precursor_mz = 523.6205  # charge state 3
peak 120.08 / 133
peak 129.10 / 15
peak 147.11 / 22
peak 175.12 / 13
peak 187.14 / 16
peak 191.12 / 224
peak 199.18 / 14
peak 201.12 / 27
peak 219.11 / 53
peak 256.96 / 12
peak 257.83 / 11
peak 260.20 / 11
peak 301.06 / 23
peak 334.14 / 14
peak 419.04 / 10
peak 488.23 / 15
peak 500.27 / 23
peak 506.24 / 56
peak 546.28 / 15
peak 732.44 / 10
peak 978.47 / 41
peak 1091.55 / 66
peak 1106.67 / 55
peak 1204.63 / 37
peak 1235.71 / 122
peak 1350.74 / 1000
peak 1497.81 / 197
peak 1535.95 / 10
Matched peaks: immonium F 120.08, y1-H2O+ 129.10, y1+ 147.11, y3++ 187.14, a2+ 191.12, b2+ 219.11, y2+ 260.20, b3+ 334.14, internal EYGR 506.24, y9+ 1106.67, y10+ 1235.71, y11+ 1350.74, y12+ 1497.81
Proposed sequence: AFDEYGRPFLIIK
Conf.: 99%
Chemical formula: C76H113N17O19
Theoretical neutral mass: 1567.8399 Da
Bond coverage: 7 of 12
Organism: Mus musculus
Residues whose order the peaks leave open: Y5-L10

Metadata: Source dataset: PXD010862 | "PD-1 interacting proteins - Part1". The sample was taken from Mus musculus. Sample details: material: CD4+ effector T cells; extract: Strep-Tactin affinity purification of PD-1 complexes. Proteins were digested with trypsin. Measured on Orbitrap Fusion Lumos. Charge deconvolution was applied to those fragments whose charge was readable.